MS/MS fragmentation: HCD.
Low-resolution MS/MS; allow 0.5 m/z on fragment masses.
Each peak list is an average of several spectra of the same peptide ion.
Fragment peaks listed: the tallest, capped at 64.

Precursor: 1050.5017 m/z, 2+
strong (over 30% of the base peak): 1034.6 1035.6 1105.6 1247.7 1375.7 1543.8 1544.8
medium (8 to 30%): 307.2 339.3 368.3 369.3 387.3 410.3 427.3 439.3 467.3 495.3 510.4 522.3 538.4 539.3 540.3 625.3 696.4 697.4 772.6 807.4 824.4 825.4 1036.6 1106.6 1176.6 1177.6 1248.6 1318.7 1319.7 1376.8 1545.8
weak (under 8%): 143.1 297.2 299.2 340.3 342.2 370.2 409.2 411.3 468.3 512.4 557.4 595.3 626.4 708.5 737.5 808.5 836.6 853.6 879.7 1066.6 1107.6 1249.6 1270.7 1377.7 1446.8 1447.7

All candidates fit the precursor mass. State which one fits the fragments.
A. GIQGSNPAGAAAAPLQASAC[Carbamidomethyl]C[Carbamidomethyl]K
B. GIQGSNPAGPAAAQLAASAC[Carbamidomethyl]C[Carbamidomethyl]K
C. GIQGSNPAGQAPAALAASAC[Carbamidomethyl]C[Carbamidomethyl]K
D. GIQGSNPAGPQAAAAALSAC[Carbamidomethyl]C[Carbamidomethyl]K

GIQGSNPAGAAAAPLQASAC[Carbamidomethyl]C[Carbamidomethyl]K, option A.

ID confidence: 0.99
Fragment matches: 307.2 [y_2]; 467.3 [y_3]; 538.4 [y_4]; 625.3 [y_5]; 696.4 [y_6]; 824.4 [y_7]; 1034.6 [y_9]; 1105.6 [y_10]; 1176.6 [y_11]; 1247.7 [y_12]; 1318.7 [y_13]; 1375.7 [y_14]; 1446.8 [y_15]; 1543.8 [y_16]; 772.6 [y_16++]; 299.2 [b_3]; 557.4 [b_6]; 853.6 [b_10]; 1066.6 [b_13]; 807.4 [y_7-NH3]; 339.3 [b_4-NH3]; 708.5 [b_8-NH3]; 836.6 [b_10-NH3]; 143.1 [a_2]; 468.3 [y_3 iso1]; 697.4 [y_6 iso1]; 1035.6 [y_9 iso1]; 1106.6 [y_10 iso1]; 1177.6 [y_11 iso1]; 1248.6 [y_12 iso1]; 1319.7 [y_13 iso1]; 1376.8 [y_14 iso1]; 1447.7 [y_15 iso1]; 1544.8 [y_16 iso1]